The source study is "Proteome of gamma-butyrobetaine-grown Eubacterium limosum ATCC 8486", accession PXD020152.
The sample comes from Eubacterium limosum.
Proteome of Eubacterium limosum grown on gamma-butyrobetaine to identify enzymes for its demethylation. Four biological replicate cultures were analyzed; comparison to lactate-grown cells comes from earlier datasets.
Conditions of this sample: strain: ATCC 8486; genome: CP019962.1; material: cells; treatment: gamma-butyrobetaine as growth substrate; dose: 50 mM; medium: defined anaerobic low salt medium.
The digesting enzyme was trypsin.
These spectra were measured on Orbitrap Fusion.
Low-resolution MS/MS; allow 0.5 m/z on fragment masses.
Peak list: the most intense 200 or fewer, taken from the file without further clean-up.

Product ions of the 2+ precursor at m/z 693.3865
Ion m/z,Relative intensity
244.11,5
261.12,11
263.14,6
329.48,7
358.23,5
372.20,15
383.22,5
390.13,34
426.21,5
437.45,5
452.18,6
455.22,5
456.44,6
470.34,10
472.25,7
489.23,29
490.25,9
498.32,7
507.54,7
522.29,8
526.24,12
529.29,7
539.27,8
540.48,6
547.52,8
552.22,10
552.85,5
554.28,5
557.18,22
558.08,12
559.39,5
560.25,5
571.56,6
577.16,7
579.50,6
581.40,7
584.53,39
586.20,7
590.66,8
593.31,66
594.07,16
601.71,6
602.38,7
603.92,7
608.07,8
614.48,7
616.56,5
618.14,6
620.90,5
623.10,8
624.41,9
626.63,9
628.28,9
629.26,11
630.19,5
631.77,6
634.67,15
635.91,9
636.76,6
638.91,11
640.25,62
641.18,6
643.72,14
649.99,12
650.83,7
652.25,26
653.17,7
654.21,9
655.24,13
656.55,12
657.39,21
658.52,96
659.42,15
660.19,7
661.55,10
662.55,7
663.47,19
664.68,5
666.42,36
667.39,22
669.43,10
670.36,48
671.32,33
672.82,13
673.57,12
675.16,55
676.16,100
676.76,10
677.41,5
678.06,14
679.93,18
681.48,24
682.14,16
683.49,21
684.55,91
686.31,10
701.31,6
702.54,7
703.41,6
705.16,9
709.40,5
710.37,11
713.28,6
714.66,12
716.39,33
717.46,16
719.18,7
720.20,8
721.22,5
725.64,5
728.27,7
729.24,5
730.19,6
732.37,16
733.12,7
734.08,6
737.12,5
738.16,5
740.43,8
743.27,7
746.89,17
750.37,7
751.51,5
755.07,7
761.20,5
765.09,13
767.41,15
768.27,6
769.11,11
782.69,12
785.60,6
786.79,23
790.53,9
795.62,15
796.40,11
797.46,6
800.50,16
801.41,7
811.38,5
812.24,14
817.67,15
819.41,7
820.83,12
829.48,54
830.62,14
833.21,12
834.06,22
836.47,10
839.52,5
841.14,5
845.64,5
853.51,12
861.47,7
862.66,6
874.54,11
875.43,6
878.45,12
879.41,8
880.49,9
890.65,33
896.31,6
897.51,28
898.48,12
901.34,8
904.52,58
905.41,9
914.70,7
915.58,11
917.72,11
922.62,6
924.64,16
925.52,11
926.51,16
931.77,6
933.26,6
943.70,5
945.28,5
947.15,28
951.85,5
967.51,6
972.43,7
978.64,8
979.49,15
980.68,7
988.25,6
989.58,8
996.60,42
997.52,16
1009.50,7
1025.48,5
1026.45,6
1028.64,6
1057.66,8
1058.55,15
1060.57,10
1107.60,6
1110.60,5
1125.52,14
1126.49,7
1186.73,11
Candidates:
1. TVQDILNIVENK (secure)
Mods: none
Calculated monoisotopic mass: 1384.7562 Da
Precursor mass error: +1.6 ppm
Matched intensity: 24%
Bonds covered: 8 of 11
Protein match: Acyl carrier protein (B2M23_15185, A0A0U3FHD9)
Location: 62-73
Stretches of unproven order: T1-V2, D4-I5, N11-K12
Fragment matches: 684.55 (parent-H2O++); 593.31 (y10++); 829.48 (y7+); 670.36 (b6+); 996.60 (b9+); 390.13 (y3+); 716.39 (y6+); 489.23 (y4+); 897.51 (b8+); 997.52 (b9+ 13C); 717.46 (y6+ 13C); 372.20 (y3-H2O+); 767.41 (b7-NH3+); 979.49 (b9-NH3+); 830.62 (y7+ 13C); 1125.52 (b10+); 898.48 (b8+ 13C); 261.12 (y2+); 490.25 (y4+ 13C); 880.49 (b8-NH3+); 539.27 (b5-H2O+); 1057.66 (y9+); 1126.49 (b10+ 13C); 980.68 (b9-NH3+ 13C); 602.38 (y5+); 1107.60 (b10-H2O+); 768.27 (b7-NH3+ 13C); 426.21 (b4-H2O+); 244.11 (y2-NH3+)